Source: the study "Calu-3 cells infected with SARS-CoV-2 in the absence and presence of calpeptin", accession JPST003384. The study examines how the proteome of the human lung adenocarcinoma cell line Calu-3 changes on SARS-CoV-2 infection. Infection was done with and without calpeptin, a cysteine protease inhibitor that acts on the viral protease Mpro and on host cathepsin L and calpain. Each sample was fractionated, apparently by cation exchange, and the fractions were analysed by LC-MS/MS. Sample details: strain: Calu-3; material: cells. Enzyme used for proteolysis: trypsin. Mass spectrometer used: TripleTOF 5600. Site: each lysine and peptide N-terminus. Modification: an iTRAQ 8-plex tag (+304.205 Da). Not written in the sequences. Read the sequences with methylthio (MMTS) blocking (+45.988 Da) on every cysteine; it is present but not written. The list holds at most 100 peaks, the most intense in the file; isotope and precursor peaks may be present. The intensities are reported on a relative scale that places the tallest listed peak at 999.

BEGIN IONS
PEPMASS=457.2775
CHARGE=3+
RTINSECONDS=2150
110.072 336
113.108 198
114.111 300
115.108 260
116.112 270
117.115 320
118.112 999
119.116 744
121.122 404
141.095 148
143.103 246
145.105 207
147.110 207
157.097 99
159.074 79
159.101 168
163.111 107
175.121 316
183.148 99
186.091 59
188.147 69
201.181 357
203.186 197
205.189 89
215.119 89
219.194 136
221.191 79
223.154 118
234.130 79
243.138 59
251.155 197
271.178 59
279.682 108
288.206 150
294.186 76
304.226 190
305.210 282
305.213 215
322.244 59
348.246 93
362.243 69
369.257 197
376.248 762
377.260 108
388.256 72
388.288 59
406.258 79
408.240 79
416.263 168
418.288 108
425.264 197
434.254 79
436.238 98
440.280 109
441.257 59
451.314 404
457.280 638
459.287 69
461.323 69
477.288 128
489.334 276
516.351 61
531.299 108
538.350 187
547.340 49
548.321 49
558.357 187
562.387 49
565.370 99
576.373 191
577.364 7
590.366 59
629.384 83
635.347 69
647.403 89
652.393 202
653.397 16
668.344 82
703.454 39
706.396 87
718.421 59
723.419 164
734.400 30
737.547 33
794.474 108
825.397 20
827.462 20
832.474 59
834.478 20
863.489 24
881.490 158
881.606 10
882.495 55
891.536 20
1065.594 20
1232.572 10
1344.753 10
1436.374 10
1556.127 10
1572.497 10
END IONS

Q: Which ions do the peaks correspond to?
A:
H immonium 110.072
reporter ion 113.108
reporter ion 114.111
reporter ion 115.108
reporter ion 116.112
reporter ion 117.115
reporter ion 118.112
reporter ion 119.116
reporter ion 121.122
y1 175.121
y2-NH3 271.178
y2 288.206
intact tag 305.213
b1 376.248
y3-NH3 408.240
y3 425.264
y8 2+ 441.257
p 3+ 457.280
b2 489.334
y4 538.350
b3-H2O 558.357
b3 576.373
b4-H2O 629.384
b4 647.403
y5 652.393
y5 isotope 653.397
y6-NH3 706.396
y6 723.419
y7 794.474
b6 832.474
y8-H2O 863.489
y8 881.490
y8 isotope 882.495
b8-NH3 1065.594

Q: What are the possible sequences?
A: AISAANLHLR, probability 99%

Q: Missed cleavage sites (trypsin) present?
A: Zero missed sites.